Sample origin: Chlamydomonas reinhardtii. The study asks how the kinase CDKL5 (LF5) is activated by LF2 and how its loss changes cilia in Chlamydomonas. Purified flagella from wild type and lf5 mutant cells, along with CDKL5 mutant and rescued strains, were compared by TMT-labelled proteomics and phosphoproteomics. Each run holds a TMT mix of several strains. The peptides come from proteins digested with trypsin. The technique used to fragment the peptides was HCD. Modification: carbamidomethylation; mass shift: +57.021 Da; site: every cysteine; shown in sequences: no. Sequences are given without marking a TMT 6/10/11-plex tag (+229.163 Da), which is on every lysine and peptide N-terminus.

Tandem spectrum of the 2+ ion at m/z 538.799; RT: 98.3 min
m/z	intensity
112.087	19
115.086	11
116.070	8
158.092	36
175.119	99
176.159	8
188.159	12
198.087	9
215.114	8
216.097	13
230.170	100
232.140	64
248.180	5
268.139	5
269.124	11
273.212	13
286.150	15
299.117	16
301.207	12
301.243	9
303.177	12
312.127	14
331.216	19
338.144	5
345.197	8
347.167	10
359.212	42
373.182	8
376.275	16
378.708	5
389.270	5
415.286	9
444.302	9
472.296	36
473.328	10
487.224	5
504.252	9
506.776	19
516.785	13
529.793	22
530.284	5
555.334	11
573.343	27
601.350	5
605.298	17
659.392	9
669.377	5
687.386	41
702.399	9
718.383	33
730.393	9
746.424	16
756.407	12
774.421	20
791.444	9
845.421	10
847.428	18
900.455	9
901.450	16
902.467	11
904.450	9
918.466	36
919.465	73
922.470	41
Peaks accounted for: y1 +R (175.119) | y2 +Q (303.177) | y4 +NS (504.252) | y5 +T (605.298) | y6 +I (718.383) | b1 +E (359.212) | b2 +I (472.296) | b3 +T (573.343) | b4 +N (687.386) | b5 +S (774.421) | y1-NH3 (158.092) | y2-NH3 (286.150) | y3-NH3 (373.182) | y4-NH3 (487.224) | b3-H2O (555.334) | b4-H2O (669.377) | b5-H2O (756.407) | a1 (331.216) | a2 (444.302) | a4 (659.392) | a5 (746.424) | precursor-H2O^2+ (529.793) | precursor-NH3^2+ (530.284) | internal TN-H2O (198.087) | internal TN (216.097) | imm(R-NH3) (112.087) | cleaved tag (230.170)
Suggested sequence: EITNSQR, 99%
Calculated mass: 1075.5825 Da | Matched intensity: 54% | Taxon: Chlamydomonas reinhardtii